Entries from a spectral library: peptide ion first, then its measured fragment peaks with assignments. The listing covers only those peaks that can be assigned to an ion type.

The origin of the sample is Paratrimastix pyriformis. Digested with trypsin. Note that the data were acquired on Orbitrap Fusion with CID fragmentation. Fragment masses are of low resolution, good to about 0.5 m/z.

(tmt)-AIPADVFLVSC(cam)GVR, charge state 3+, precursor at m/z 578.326
175.19	12	y(1)
274.19	6	y(2)
331.32	12	y(3)
398.91	17	b(6)(2+)
414.28	3	b(2)
469.45	11	y(8)(2+)
472.45	73	b(7)(2+)
491.23	19	y(4)
492.35	3	y(4) 13C
529.14	100	b(8)(2+)
622.18	34	b(10)(2+)
677.39	37	y(6)
678.43	6	y(6) 13C
697.41	8	b(5)
698.42	3	b(5) 13C
779.79	16	b(13)(2+)
790.39	11	y(7)
791.52	5	y(7) 13C
796.42	15	b(6)
797.50	9	b(6) 13C
937.48	3	y(8)
938.38	2	y(8) 13C
943.69	9	b(7)
944.60	3	b(7) 13C
ID confidence: 0.99

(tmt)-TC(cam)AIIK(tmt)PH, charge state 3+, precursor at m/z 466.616
156.05	3	y(1)
235.15	15	y(2)-18
253.17	17	y(2)
362.38	3	y(4)(2+)
562.17	4	b(3)
573.35	100	b(6)(2+)
675.23	5	b(4)
ID confidence: 0.99

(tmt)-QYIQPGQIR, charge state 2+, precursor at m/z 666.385
288.21	3	y(2)
330.30	13	a(1)
358.28	36	b(1)
473.25	3	y(4)
493.29	10	a(2)
521.28	33	b(2)
553.26	21	y(5)-17
570.30	47	y(5)
571.31	3	y(5) 13C
606.39	4	a(3)
634.29	41	b(3)
635.18	3	b(3) 13C
681.34	7	y(6)-17
698.35	22	y(6)
745.35	2	b(4)-17
762.46	100	b(4)
811.45	29	y(7)
812.53	2	y(7) 13C
916.48	5	b(6)
974.65	64	y(8)
1044.66	19	b(7)
1157.68	13	b(8)
1158.49	2	b(8) 13C
ID confidence: 0.99

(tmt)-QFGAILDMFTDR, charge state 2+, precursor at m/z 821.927
330.34	5	a(1)
358.27	16	b(1)
374.07	3	y(3)-17
477.38	6	a(2)
505.22	8	b(2)
562.35	8	b(3)
633.27	17	b(4)
669.20	82	y(5)
670.32	9	y(5) 13C
746.36	21	b(5)
747.34	2	b(5) 13C
767.44	6	y(6)-17
784.38	6	y(6)
813.08	26	prec-18(2+)
859.47	10	b(6)
880.33	3	y(7)-17
897.34	9	y(7)
957.49	3	b(7)-17
974.57	100	b(7)
1010.47	8	y(8)
1081.57	7	y(9)
1105.55	8	b(8)
1138.64	16	y(10)
1252.83	6	b(9)
1285.63	20	y(11)
1286.71	4	y(11) 13C
1353.83	2	b(10)
1468.77	27	b(11)
ID confidence: 0.99

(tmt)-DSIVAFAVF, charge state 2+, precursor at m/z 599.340
265.25	46	y(2)
336.11	30	y(3)
545.25	18	b(3)
590.53	89	prec-18(2+)
644.36	18	b(4)
715.32	22	b(5)
862.37	59	b(6)
933.49	100	b(7)
1032.48	12	b(8)
ID confidence: 0.99

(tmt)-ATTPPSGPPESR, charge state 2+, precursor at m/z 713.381
262.14	24	y(2)
273.34	9	a(1)
301.20	25	b(1)
402.27	32	b(2)
475.28	24	a(3)
485.21	21	b(3)-18
503.27	82	b(3)
504.26	36	b(3) 13C
568.26	9	y(5)-17
697.50	29	b(5)
704.80	100	prec-18(2+)
784.31	8	b(6)
841.47	20	b(7)
906.42	12	y(9)-17
923.35	60	y(9)
1024.53	11	y(10)
1125.58	9	y(11)
1164.60	9	b(10)
ID confidence: 0.99